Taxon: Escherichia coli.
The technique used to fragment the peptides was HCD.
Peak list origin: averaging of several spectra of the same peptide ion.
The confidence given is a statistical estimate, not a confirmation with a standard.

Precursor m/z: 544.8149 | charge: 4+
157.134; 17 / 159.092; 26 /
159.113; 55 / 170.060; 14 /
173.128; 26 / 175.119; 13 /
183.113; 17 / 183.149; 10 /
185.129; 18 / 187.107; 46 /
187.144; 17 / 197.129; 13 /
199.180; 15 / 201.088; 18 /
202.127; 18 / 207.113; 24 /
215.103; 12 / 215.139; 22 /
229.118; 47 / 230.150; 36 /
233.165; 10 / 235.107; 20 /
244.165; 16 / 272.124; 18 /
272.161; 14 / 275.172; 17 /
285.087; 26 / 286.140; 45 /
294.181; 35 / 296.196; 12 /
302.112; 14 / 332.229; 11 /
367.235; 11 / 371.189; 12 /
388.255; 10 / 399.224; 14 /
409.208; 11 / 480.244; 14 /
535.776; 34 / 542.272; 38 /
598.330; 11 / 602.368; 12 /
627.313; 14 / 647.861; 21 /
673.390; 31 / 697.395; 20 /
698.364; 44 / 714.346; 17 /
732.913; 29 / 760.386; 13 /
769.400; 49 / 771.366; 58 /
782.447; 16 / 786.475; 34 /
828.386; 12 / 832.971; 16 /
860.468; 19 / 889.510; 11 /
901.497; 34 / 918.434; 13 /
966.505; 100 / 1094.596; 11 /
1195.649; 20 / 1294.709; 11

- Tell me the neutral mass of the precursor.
  2175.230 Da, calculated as (m/z − 1.00728) × 4.

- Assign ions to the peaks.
  332.229: y3 +GKK, 966.505: y8, 1094.596: y9 +K, 1195.649: y10 +T, 598.330: y10(2+), 1294.709: y11 +V, 647.861: y11(2+), 697.395: y12(2+) +V, 732.913: y13(2+) +A, 782.447: y14(2+) +V, 832.971: y15(2+) +T, 889.510: y16(2+) +L, 229.118: b2 +DL, 286.140: b3 +G, 399.224: b4 +I, 272.161: int(TVA)

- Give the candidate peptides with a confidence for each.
  DLGILTVAVVTKPFNFEGKK [99%]

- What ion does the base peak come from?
  Peak at m/z 966.505, assigned y8: the last 8 residues (PFNFEGKK), charge 1+.

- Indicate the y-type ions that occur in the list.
  y3, y8, y9, y10, y11, y12, y13, y14, y15 and y16.

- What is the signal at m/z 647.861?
  For m/z 647.861, the assignment is y11(2+): the last 11 residues (VTKPFNFEGKK), charge 2+.

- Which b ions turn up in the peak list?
  b2, b3 and b4.